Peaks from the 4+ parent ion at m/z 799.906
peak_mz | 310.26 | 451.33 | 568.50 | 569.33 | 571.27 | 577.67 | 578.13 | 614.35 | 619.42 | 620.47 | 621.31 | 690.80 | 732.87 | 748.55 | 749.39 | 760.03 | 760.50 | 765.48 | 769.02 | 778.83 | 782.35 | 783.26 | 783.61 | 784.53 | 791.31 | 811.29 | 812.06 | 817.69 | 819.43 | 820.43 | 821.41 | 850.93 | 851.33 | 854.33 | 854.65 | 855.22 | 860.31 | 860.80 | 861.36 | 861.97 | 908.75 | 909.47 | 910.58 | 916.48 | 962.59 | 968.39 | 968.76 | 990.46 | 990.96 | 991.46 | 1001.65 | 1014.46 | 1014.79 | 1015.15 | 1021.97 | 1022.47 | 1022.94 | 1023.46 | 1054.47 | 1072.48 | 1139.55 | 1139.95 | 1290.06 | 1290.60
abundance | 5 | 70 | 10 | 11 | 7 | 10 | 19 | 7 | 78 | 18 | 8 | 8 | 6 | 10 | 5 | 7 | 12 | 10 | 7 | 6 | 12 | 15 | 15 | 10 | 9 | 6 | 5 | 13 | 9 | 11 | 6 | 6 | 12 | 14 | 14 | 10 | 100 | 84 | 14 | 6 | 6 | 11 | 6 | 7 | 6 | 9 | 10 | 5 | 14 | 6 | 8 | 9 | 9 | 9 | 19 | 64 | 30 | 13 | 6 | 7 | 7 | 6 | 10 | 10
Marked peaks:
860.31 → b21^3
619.42 → y3
451.33 → y1
1022.47 → b16^2
578.13 → y8^2
620.47 → y3 iso1
990.96 → y16^2
820.43 → b5
1290.06 → b21^2
748.55 → y4
819.43 → y5
690.80 → y10^2
769.02 → y11^2
1054.47 → b7
821.41 → b5 iso1
749.39 → y4 iso1
310.26 → y3^2
Match: (tmtpro)-SGQGWYAYGEDAARPEPHTAEPAK(tmtpro)
Confidence: very high
Modifications: a TMTpro tag on the N-terminus and a TMTpro tag on K24; Chemical formula: C130[13C]14H212N34[15N]4O44; Monoisotopic mass: 3195.5871 Da; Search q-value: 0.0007; Protein: 3-hydroxyacyl-CoA dehydrogenase PaaC (KY5_4117, A0A291QCF9); Residues: 280-303; Species: Streptomyces formicae

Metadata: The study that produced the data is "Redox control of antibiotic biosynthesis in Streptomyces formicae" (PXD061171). The sample was taken from Streptomyces formicae. Protein digestion was performed with trypsin. MS2 spectra: CID, acquired on Orbitrap Eclipse. Fragment masses are of low resolution, good to about 0.5 m/z.